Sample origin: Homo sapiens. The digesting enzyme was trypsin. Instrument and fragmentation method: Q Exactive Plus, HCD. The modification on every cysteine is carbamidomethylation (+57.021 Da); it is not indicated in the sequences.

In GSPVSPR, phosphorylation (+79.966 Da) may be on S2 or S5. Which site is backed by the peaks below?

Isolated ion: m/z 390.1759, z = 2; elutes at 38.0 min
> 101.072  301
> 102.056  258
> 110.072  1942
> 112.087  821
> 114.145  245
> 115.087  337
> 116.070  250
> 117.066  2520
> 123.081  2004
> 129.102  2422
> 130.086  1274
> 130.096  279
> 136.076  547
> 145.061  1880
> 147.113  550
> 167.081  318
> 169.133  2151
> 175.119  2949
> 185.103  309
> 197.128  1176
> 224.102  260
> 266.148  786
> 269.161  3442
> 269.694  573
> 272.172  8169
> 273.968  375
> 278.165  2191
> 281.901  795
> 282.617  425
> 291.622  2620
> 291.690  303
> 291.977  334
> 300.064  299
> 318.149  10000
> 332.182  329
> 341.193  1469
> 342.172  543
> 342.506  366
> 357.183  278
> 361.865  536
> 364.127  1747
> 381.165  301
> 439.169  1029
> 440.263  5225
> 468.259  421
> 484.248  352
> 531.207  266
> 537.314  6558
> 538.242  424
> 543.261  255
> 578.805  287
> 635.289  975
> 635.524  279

The site is S5: GSPVS[Phospho]PR. There is a fit between b2 at 145.061, y5++ at 318.149 and y3 at 439.169 and S5, and none between b2 at 145.061, y5++ at 318.149 and y3 at 439.169 and S2.

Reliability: 0.99
Assigned peaks: 318.149 [y5++] | 272.172 [y2] | 537.314 [y5-H3PO4] | 440.263 [y4-H3PO4] | 269.161 [y5-H3PO4++] | 175.119 [y1] | 117.066 [a2] | 169.133 [int PV-CO] | 145.061 [b2] | 364.127 [int PVS[Phospho]] | 197.128 [int PV] | 439.169 [y3] | 635.289 [y5] | 112.087 [immonium R-NH3] | 538.242 [y4] | 224.102 [b3-H2O]